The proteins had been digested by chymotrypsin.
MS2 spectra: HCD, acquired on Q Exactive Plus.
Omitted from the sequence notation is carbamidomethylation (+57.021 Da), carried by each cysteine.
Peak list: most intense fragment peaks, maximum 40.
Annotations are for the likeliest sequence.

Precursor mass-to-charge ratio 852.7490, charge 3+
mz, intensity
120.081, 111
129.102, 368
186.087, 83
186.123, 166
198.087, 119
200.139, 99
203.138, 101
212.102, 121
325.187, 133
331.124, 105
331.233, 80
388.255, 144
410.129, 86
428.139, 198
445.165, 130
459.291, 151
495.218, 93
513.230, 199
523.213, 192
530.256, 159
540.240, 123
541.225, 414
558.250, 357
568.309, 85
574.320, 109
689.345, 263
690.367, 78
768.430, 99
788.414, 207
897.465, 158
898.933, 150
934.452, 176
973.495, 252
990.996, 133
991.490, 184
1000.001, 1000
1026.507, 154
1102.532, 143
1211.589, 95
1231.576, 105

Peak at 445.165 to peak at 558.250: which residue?
Peak-to-peak difference 113.085; matches leucine or isoleucine (L/I), residue mass 113.084.

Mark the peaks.
203.138 (y2), 331.233 (y3), 388.255 (y4), 459.291 (y5), 574.320 (y6), 689.345 (y7), 788.414 (y8), 973.495 (y10), 1102.532 (y11), 1231.576 (y12), 1000.001 (y19^2), 331.124 (b4), 445.165 (b5), 558.250 (b6), 934.452 (b18^2), 990.996 (y19-18^2), 991.490 (y19-17^2), 198.087 (b3-18), 428.139 (b5-17), 540.240 (b6-18), 541.225 (b6-17), 530.256 (a6), 186.087 (internal-GQ), 186.123 (internal-GK), 200.139 (internal-KA), 212.102 (internal-PN), 325.187 (internal-NIP), 568.309 (internal-PNLKD)

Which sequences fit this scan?
GSADNIPNLKDSLEEGQVDDAGKAL
Match probability: 0.99

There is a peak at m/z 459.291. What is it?
mz=459.291; ion=y5; description=the last 5 residues (AGKAL), charge 1+

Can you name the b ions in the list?
b4, b5, b6 and b18.

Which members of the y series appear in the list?
y2, y3, y4, y5, y6, y7, y8, y10, y11, y12 and y19.

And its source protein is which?
Transmembrane and coiled-coil domains protein 1 (TMCC1, O94876), residues 381 to 405.